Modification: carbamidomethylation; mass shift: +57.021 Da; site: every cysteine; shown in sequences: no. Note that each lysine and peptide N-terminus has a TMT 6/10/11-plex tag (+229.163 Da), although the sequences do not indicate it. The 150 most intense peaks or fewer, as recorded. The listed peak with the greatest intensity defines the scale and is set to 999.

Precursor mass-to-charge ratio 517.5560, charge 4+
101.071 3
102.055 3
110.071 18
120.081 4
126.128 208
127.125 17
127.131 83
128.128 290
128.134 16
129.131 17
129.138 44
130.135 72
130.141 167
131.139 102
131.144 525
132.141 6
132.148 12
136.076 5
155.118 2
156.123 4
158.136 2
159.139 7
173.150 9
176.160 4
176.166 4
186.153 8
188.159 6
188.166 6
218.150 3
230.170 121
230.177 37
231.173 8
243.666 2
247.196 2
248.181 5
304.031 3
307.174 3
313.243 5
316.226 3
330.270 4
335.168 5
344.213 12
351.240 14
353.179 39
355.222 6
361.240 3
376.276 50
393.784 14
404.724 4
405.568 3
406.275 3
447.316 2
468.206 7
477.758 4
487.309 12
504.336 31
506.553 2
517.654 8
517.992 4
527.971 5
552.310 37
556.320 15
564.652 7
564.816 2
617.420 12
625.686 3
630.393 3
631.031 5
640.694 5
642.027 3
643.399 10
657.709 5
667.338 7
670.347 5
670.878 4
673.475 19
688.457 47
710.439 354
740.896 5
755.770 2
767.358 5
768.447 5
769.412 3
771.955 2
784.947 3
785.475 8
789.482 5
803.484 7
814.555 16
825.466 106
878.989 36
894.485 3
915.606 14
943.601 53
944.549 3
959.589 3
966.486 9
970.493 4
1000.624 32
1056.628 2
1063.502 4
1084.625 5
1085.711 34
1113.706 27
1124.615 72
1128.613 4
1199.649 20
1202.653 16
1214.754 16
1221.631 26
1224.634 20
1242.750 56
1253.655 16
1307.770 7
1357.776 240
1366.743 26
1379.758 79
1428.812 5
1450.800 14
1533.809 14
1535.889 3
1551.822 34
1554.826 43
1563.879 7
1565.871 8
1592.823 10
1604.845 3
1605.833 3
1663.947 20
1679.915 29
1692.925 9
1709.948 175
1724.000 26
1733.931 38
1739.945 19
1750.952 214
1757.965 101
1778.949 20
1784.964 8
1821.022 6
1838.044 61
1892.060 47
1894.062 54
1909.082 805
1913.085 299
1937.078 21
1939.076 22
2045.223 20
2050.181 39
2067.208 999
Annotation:
101.071 immonium Q
102.055 immonium E
126.128 reporter ion
127.125 reporter ion
127.131 reporter ion
128.128 reporter ion
128.134 reporter ion
129.131 reporter ion
129.138 reporter ion
130.135 reporter ion
130.141 reporter ion
131.139 reporter ion
131.144 reporter ion
132.141 reporter ion isotope
132.148 reporter ion isotope
230.170 tag ion
231.173 tag ion isotope
344.213 b1
351.240 b2²⁺
376.276 y1
404.724 y5-NH3²⁺
477.758 y6²⁺
487.309 y2-NH3
504.336 y2
617.420 y3
673.475 a2
688.457 y4
814.555 b3
825.466 y5
915.606 a4
943.601 b4
1000.624 b5
1085.711 a6
1113.706 b6
1124.615 y8
1214.754 a7
1242.750 b7
1253.655 y9
1366.743 y10
1379.758 b8
1450.800 b9
1535.889 a10
1563.879 b10
1724.000 y11
2067.208 parent
First choice: NKLEGLEDALQK + a sodium ion in place of a proton (+21.982 Da) (site open)
Estimated confidence: low, 40%
Precursor neutral mass: 2066.195 Da

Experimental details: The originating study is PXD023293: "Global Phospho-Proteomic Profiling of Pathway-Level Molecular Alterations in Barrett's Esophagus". Source species: Homo sapiens. Sample conditions: material: esophageal biopsy; multiplexed: Barrett's esophagus, paired adjacent normal and non-Barrett's control biopsies. Protease: trypsin. The spectra were recorded on Q Exactive HF-X. Charge deconvolution was applied to those fragments whose charge was readable.